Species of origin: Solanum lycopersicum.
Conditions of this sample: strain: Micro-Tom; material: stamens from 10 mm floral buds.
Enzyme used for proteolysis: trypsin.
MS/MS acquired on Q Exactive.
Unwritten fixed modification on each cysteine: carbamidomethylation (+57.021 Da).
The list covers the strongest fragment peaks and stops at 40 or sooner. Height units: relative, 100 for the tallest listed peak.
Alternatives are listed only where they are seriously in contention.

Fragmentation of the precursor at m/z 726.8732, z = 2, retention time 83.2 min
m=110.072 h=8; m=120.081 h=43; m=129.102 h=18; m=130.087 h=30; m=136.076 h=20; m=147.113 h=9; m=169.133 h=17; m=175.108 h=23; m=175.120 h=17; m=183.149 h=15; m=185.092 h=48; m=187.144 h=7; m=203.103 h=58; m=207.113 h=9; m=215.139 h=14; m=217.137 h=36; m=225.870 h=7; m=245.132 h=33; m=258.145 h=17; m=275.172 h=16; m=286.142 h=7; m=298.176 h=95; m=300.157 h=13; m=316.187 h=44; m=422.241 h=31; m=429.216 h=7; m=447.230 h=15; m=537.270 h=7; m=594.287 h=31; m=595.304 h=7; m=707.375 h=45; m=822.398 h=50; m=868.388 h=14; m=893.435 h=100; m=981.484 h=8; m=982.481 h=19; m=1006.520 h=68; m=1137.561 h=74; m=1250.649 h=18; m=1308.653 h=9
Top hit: TTIMLADLGDFQK
Conf.: 99%
Modified residues: none
Elemental formula: C64H105N15O21S
Matched intensity: 87%
Bond coverage: 11 of 12
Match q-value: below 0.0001
Precursor neutral mass: 1451.732 Da
Residues the ladder does not order: none
Explained peaks: y8 893.435; b3-H2O 298.176; y10 1137.561; y9 1006.520; b2 203.103; y7 822.398; b2-H2O 185.092; y6 707.375; b3 316.187; immonium F 120.081; int(IM-CO) 217.137; int(IM) 245.132; y5 594.287; y3 422.241; y1-NH3 130.087; a2 175.108; y1-H2O 129.102; y11 1250.649; y2-NH3 258.145; y2 275.172; b4 447.230; int(TI) 215.139; int(LAD) 300.157; y1 147.113; int(TI-CO) 187.144; y4 537.270; b4-H2O 429.216; int(DLG) 286.142